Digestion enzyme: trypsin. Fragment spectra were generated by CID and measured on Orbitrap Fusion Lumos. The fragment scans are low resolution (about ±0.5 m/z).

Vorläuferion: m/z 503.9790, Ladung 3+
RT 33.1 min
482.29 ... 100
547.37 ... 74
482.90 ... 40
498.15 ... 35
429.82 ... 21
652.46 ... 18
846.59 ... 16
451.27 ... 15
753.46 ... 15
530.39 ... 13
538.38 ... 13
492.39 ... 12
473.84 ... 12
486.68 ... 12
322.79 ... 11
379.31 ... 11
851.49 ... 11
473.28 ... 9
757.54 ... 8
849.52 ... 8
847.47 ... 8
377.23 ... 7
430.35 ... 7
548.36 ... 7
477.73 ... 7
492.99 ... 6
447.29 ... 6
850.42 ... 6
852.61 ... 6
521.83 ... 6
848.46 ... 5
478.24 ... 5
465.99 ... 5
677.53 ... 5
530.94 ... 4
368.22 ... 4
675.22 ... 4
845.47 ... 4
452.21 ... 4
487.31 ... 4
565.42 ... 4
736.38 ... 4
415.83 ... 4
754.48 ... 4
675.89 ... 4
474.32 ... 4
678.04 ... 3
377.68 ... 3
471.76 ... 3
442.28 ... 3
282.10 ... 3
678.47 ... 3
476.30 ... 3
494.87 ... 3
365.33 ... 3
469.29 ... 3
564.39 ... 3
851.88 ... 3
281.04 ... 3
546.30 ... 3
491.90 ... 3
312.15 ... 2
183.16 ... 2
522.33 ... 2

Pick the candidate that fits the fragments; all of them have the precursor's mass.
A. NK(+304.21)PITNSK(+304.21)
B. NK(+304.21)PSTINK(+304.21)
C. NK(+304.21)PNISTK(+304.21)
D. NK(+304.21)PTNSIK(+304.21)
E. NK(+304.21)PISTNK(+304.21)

NK(+304.21)PITNSK(+304.21), labeled A. Matches (b and y ions) = 13 for A, 8 for B, 7 for C, 8 for D and 11 for E.

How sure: 99%
Fragment matches:
482.29	y6²⁺
547.37	b2
498.15	prec-H2O³⁺
429.82	b5²⁺
652.46	y3
451.27	y1
753.46	y4
530.39	b7²⁺ or b2-NH3
538.38	y2
486.68	b6²⁺
322.79	b3²⁺
379.31	b4²⁺
473.28	y6-H2O²⁺
757.54	b4
377.23	y4²⁺
548.36	b2 iso1
452.21	y1 iso1
754.48	y4 iso1